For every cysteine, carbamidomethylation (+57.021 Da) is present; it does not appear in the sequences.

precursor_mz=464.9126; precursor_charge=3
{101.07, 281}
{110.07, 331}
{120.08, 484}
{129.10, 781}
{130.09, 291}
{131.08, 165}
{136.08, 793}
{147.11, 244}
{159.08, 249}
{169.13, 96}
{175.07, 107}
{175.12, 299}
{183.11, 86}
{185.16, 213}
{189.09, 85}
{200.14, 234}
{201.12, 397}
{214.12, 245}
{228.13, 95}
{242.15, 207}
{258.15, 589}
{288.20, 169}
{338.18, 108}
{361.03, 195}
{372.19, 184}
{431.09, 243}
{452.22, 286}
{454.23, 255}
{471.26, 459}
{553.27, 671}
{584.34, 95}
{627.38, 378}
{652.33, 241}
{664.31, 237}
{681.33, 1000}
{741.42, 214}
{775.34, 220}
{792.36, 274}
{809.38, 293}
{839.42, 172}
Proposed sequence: TGVVNIQQTNYR
Confidence: almost certain, 99%
Also possible: none close
Modifications: none
Mass error: +0.2 ppm
Intensity explained: 57%
Cleavages seen: 9 of 11
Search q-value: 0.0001
Measured neutral mass: 1391.716 Da
Fragment matches: 681.33 y5, 136.08 Y immonium, 553.27 y4, 258.15 b3, 471.26 b5, 175.12 y1, 809.38 y6, 452.22 y3, 101.07 Q immonium, 792.36 y6-17, 454.23 b5-17, 159.08 b2, 214.12 internal VN, 664.31 y5-17, 200.14 internal NI-28, 242.15 internal IQ, 131.08 a2, 338.18 y2, 228.13 internal NI, 584.34 b6

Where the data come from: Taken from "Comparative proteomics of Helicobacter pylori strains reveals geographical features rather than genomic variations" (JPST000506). Enzyme used for proteolysis: trypsin.